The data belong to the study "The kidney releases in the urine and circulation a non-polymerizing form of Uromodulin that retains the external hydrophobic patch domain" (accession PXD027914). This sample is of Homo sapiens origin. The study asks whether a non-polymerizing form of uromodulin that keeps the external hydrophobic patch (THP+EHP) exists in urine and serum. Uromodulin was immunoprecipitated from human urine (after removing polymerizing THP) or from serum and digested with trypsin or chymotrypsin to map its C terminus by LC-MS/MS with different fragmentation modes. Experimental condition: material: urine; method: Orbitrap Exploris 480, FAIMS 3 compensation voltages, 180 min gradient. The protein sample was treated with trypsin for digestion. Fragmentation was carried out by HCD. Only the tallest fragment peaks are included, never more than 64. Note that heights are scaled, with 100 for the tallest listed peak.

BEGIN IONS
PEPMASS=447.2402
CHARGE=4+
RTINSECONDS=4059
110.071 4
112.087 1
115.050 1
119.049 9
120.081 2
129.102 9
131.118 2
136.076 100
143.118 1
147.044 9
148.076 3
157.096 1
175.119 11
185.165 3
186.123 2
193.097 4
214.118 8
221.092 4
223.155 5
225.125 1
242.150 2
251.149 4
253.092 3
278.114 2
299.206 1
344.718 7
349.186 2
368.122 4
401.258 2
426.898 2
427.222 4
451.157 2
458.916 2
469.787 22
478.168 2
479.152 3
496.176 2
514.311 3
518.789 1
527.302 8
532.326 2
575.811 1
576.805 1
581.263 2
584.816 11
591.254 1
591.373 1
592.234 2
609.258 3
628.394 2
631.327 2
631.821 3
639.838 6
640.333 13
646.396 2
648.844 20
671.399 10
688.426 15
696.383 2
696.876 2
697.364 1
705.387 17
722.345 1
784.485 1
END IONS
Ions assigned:
175.119 → y(1)
591.373 → y(4)
688.426 → y(5)
344.718 → y(5)^2
401.258 → y(6)^2
469.787 → y(7)^2
527.302 → y(8)^2
584.816 → y(9)^2
648.844 → y(10)^2
705.387 → y(11)^2
221.092 → b(2)
278.114 → b(3)
671.399 → y(5)-NH3
784.485 → y(6)-NH3
518.789 → y(8)-NH3^2
575.811 → y(9)-H2O^2
639.838 → y(10)-H2O^2
640.333 → y(10)-NH3^2
696.383 → y(11)-H2O^2
696.876 → y(11)-NH3^2
193.097 → a(2)
115.050 → GG internal
129.102 → GV-CO internal
157.096 → GV internal
214.118 → GGV internal
223.155 → HI-CO internal
242.150 → IQ internal
251.149 → HI internal
253.092 → DH internal
368.122 → DDH internal
496.176 → QDDH internal
514.311 → PFLR internal
110.071 → immonium H
112.087 → immonium R-NH3
120.081 → immonium F
136.076 → immonium Y
Putative peptide: YGGVIQDDHIPFLRR
Confidence: high
PTMs: none; Chemical formula: C81H124N24O22; Precursor mass error: -0.3 ppm; Backbone bonds with an ion: 11 of 14; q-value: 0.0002; Precursor neutral mass: 1784.932 Da; Stretches of unproven order: Y1-G2, F12-R14